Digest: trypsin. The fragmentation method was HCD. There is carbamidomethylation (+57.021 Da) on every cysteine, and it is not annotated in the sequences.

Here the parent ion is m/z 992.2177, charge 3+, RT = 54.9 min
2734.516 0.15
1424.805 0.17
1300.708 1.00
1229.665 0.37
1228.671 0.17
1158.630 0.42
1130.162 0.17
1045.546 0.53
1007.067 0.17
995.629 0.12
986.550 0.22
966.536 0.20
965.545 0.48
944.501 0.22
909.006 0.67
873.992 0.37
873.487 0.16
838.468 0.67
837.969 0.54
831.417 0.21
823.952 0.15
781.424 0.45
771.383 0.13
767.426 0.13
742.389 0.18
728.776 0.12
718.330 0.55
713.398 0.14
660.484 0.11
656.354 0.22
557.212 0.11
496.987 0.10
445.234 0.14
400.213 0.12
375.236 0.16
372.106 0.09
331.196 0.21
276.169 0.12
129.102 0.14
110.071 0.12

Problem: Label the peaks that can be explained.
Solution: 331.196 y3 +PSK, 445.234 y4 +N, 718.330 y7 +GSE, 831.417 y8 +L, 944.501 y9 +L, 1045.546 y10 +T, 1158.630 y11 +L, 1229.665 y12 +A, 1300.708 y13 +A, 1228.671 y23++, 276.169 b2 +FK, 375.236 b3 +V, 656.354 b6 +GSH, 771.383 b7 +D, 1424.805 b13, 781.424 b14++ +H, 837.969 b15++ +L, 873.487 b16++ +A, 909.006 b17++ +A, 965.545 b18++ +L, 129.102 y1-H2O, 767.426 y15-NH3++, 823.952 y16-NH3++, 1007.067 b19-H2O++, 986.550 p-NH3+++, 110.071 imm. H, 838.468 b15++ iso1

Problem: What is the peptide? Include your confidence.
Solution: FKVGSHDLTLVNLHLAALTLLGSENPSK (almost certain)

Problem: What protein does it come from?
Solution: Endonuclease/exonuclease/phosphatase family domain-containing protein 1 (EEPD1, Q7L9B9), residues 391 to 418.

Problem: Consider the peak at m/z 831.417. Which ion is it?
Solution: You are looking at y8 at m/z 831.417, which corresponds to the last 8 residues (LGSENPSK), charge 1+.

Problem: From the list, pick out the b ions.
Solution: b2, b3, b6, b7, b13, b14, b15, b16, b17 and b18.

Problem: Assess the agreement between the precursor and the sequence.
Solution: Theory gives m/z 992.2169; the error is then +0.8 ppm.